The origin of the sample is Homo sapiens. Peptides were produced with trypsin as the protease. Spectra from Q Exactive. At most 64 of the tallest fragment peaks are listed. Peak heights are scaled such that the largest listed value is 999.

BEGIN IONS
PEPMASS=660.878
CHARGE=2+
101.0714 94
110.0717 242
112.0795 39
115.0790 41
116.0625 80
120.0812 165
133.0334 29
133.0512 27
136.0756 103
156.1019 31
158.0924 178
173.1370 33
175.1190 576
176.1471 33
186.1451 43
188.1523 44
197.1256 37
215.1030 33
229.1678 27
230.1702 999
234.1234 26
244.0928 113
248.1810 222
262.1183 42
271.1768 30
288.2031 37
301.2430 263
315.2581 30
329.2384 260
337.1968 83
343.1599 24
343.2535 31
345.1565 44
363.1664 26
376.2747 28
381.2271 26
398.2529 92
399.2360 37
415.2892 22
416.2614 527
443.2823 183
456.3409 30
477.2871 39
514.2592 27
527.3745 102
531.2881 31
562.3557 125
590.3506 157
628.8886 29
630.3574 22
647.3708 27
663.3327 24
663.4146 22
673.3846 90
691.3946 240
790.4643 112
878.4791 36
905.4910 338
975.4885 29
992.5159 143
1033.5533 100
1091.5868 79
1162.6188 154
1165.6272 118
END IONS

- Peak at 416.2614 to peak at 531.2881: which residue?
  A residue mass of 115.0269, that of aspartate (D), matches the observed gap of 115.0267.

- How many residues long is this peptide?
  9 residues in total.

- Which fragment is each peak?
  101.0714 = immonium Q, 120.0812 = immonium F, 158.0924 = y1-NH3, 175.1190 = y1, 215.1030 = internal VD, 230.1702 = intact tag, 234.1234 = internal NF-CO, 244.0928 = internal DQ, 262.1183 = internal NF, 271.1768 = y2-NH3, 288.2031 = y2, 301.2430 = a1, 329.2384 = b1, 343.1599 = internal VDQ, 345.1565 = internal NFT-H2O, 363.1664 = internal NFT, 398.2529 = y3-H2O, 399.2360 = y3-NH3, 415.2892 = a2, 416.2614 = y3, 443.2823 = b2, 514.2592 = y4-NH3, 531.2881 = y4, 562.3557 = a3, 590.3506 = b3, 630.3574 = y5, 673.3846 = b4-H2O, 691.3946 = b4, 790.4643 = b5, 878.4791 = y7, 905.4910 = b6, 975.4885 = y8-NH3, 992.5159 = y8, 1033.5533 = b7

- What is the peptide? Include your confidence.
  [TMT6plex]-VNFTVDQIR
Estimated confidence: 99%

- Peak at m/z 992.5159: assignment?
  The peak at m/z 992.5159 comes from y8, that is, the last 8 residues (NFTVDQIR), charge 1+.

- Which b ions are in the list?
  b1, b2, b3, b4, b5, b6 and b7.